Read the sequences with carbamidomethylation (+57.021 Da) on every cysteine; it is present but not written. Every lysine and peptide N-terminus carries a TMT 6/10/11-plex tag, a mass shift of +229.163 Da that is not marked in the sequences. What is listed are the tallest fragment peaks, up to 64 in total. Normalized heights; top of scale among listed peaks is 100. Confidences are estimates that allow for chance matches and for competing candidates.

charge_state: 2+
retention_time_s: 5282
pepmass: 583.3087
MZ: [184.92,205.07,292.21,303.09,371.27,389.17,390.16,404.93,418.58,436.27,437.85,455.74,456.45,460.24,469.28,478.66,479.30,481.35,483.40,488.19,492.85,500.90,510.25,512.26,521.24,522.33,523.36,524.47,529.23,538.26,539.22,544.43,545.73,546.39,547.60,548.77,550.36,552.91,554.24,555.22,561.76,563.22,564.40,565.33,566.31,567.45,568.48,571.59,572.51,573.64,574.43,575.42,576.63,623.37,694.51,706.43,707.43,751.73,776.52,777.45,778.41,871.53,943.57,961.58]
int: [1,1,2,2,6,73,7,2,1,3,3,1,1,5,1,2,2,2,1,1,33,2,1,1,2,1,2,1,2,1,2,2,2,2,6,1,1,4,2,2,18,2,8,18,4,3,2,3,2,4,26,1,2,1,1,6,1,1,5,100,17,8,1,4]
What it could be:
#1 TFDLAPSW, probability 99%
Molecular formula: C53[13C]4H81N10[15N]O15
Intensity explained: 60%
Cleavages seen: 3 of 7
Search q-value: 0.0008
Measured neutral mass: 1164.603 Da
Specificity: one end was not made by the enzyme
Assignments: y3 at 389.17, b4 at 706.43, b5 at 777.45, b7 at 961.58, y3-18 at 371.27, a3 at 565.33, parent-18(2+) at 574.43, y3 M+1 at 390.16, b4 M+1 at 707.43, b5 M+1 at 778.41

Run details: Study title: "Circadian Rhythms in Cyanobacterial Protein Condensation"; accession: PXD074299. Source organism: Synechococcus elongatus PCC 7942 = FACHB-805. Experimental condition: strain: PCC 7942; time: dawn; extract: insoluble pellet fraction. Cleaved with trypsin. Peptides were fragmented with CID and the spectra were recorded on Orbitrap Fusion Lumos. Fragment tolerance: 0.5 m/z.